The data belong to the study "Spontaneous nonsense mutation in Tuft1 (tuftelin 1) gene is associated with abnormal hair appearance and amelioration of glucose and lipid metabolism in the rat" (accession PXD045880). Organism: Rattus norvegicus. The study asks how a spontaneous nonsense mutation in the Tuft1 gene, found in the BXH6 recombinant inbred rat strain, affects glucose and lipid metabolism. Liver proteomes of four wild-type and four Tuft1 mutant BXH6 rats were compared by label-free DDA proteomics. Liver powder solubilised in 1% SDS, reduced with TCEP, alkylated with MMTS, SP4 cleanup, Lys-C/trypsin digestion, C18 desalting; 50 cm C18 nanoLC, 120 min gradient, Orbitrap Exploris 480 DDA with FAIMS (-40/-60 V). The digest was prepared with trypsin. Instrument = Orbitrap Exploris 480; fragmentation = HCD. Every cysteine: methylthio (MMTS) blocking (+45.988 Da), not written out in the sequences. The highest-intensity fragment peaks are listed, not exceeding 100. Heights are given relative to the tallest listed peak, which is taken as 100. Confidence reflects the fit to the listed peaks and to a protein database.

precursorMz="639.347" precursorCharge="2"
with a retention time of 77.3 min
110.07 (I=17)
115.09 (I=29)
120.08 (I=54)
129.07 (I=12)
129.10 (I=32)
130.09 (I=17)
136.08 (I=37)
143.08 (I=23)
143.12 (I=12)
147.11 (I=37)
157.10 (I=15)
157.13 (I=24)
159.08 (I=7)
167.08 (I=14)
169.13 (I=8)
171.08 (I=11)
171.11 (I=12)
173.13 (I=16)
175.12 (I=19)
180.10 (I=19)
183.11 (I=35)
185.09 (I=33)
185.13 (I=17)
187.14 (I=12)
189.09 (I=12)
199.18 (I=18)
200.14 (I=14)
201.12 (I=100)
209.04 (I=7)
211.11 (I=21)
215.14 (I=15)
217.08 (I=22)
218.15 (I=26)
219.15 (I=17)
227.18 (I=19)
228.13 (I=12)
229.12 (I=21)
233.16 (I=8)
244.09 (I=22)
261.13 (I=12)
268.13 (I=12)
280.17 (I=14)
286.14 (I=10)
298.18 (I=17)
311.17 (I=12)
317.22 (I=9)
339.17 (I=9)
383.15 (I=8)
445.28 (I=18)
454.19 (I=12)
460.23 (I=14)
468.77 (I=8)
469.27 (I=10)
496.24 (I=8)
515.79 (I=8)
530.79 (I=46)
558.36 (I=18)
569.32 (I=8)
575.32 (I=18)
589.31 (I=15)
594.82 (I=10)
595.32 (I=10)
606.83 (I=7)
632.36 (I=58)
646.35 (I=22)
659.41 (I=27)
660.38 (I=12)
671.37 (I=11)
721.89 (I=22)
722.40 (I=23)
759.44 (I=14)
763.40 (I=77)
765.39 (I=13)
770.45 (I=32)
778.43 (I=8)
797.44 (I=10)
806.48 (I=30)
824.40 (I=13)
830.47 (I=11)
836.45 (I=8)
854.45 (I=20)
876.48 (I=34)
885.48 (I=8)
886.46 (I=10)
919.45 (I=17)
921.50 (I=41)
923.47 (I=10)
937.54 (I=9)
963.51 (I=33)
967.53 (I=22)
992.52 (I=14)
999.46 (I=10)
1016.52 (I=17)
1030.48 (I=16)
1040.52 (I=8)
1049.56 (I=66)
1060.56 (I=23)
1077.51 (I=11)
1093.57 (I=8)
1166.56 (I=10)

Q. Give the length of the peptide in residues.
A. 12 residues in total.

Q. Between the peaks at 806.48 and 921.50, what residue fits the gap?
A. The gap is 115.02, which matches aspartate (D), residue mass 115.03.

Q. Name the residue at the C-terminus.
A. K (lysine).

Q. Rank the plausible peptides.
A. EVGADFTIQVAK, 90%

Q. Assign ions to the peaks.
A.
- 120.08: immonium F
- 129.10: y1-H2O
- 130.09: y1-NH3
- 147.11: y1
- 200.14: y2-H2O
- 201.12: a2
- 211.11: b2-H2O
- 218.15: y2
- 228.13: VGA internal
- 229.12: b2
- 244.09: GAD internal
- 268.13: b3-H2O
- 286.14: b3
- 317.22: y3
- 339.17: b4-H2O
- 445.28: y4
- 558.36: y5
- 659.41: y6
- 806.48: y7
- 921.50: y8
- 1049.56: y10

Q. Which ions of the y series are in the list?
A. y1, y2, y3, y4, y5, y6, y7, y8 and y10.

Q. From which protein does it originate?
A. Sorbitol dehydrogenase (Sord, P27867), residues 215 to 226; number of other genes with the same peptide: 1.